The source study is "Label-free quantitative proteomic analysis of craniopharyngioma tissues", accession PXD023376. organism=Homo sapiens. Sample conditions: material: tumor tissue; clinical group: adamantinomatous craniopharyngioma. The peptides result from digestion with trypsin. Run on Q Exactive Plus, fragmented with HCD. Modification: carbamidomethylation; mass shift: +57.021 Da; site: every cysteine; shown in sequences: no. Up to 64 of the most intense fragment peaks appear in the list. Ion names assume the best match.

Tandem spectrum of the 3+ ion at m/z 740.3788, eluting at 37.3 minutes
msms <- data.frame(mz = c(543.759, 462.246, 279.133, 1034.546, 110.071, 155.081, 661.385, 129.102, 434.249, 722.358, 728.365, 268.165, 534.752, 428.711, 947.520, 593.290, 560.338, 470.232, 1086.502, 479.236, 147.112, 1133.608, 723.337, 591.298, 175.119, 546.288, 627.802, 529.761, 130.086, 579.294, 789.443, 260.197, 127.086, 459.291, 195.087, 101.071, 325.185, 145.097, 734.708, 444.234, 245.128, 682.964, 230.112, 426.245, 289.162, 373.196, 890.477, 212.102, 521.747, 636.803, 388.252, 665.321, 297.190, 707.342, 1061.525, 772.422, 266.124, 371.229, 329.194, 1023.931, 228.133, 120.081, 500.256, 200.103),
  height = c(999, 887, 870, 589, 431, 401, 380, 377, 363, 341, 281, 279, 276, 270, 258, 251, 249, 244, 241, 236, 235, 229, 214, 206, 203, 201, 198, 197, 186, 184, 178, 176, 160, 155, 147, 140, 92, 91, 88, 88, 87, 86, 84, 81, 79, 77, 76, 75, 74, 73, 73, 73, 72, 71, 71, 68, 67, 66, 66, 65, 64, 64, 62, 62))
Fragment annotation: 101.071 is Q immonium, 110.071 is H immonium, 127.086 is a2, 129.102 is y1-H2O, 130.086 is y1-NH3, 147.112 is y1, 155.081 is b2, 200.103 is AQ internal, 212.102 is QT-H2O internal, 230.112 is QT internal, 260.197 is y2, 266.124 is HQ internal, 268.165 is b3, 371.229 is y3-NH3, 388.252 is y3, 428.711 is b7^2, 459.291 is y4, 470.232 is b8-H2O^2, 479.236 is b8^2, 534.752 is b9-H2O^2, 543.759 is b9^2, 560.338 is y5, 591.298 is b5, 593.290 is b10^2, 627.802 is b11-H2O^2, 636.803 is b11^2, 661.385 is y6, 665.321 is b12^2, 707.342 is b13-NH3^2, 728.365 is b6, 734.708 is p-NH3^3, 772.422 is y7-NH3, 789.443 is y7, 890.477 is y8, 947.520 is y9, 1034.546 is y10, 1061.525 is y19^2, 1086.502 is b9, 1133.608 is y11
ID: PGLWHHQTEVSGTQTTAQLK
Est. probability: 99%
Other candidates: n/a
Formula: C97H151N29O31; Calculated mass: 2218.1131 Da; Mass error: +0.7 ppm; Matched intensity: 64%; Backbone bonds with an ion: 18 of 19; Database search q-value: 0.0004; Source protein: Neuronal cell adhesion molecule (NRCAM, Q92823); Species: Homo sapiens; Residues whose order the peaks leave open: W4-H5